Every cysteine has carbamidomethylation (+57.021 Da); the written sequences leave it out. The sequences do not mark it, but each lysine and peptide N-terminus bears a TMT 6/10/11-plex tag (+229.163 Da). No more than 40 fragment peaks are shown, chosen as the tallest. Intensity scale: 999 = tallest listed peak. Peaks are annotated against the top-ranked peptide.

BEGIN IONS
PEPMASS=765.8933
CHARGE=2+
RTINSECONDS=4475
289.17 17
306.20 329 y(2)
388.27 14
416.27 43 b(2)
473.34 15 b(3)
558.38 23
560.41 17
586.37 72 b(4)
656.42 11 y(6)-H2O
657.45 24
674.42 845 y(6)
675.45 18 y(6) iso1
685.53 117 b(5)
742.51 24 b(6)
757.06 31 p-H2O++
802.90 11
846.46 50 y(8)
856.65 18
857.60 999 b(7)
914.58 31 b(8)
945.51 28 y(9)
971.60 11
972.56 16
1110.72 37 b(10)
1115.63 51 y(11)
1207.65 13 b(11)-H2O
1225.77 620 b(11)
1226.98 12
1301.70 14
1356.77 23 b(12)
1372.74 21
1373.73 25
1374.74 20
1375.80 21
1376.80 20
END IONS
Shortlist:
1. GEGLVGDGPVDMR	secure
PTMs: only the fixed ones
Chemical formula: C61[13C]4H108N17[15N]O22S
Precursor mass error: +0.6 ppm
Intensity explained: 92%
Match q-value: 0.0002
Protein match: Transcriptional repressor p66-alpha (GATAD2A, Q86YP4)
Position in protein: 74-86
Organism: Homo sapiens
Neutral mass: 1529.772 Da

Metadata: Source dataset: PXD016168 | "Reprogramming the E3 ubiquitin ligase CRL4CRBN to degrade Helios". The analysed material came from Homo sapiens. Protein cleavage by trypsin. Mass spectrometer: Orbitrap Fusion Lumos. Fragmentation method: CID. The fragment scans are low resolution (about ±0.5 m/z).